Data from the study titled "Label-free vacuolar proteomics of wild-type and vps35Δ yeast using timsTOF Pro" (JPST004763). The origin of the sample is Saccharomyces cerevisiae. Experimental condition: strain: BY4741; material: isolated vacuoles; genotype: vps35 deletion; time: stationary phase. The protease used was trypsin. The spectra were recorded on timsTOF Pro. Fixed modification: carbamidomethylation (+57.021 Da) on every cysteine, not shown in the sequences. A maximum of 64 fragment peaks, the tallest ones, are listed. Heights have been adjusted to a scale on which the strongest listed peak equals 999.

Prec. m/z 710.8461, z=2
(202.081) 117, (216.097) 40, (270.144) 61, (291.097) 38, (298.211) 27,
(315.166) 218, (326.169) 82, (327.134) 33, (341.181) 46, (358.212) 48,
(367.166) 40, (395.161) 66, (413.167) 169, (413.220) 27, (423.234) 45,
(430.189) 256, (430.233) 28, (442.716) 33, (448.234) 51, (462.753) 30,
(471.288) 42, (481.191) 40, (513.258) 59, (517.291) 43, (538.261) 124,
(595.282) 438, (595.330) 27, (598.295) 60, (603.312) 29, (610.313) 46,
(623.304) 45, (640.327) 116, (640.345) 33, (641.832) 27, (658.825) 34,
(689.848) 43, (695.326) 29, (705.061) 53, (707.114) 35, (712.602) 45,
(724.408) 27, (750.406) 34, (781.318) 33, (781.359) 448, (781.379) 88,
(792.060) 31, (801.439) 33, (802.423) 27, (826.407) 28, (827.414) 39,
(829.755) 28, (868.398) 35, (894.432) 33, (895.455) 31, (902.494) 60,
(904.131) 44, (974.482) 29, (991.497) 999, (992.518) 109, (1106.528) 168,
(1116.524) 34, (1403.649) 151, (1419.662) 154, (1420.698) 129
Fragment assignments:
ion	m/z
y3 +FTR	423.234
y4 +D	538.261
y5 +G	595.282
y6 +W	781.359
y8 +PL	991.497
y9 +D	1106.528
y10++ +L	610.313
b2 +SN	202.081
b3 +L	315.166
b4 +D	430.189
b6 +PL	640.327
b7 +W	826.407
b4-NH3	413.167
b6-NH3	623.304
LDP internal	326.169
Likeliest peptide: SNLDPLWGDFTR (0.99)
Elemental formula: C64H93N17O20
Monoisotopic mass: 1419.6783 Da
Explained intensity: 59%
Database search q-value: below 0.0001
Protein match: Uncharacterized protein YMR209C (YMR209C, Q03648)
Protein's organism: Saccharomyces cerevisiae
Observed mass: 1419.678 Da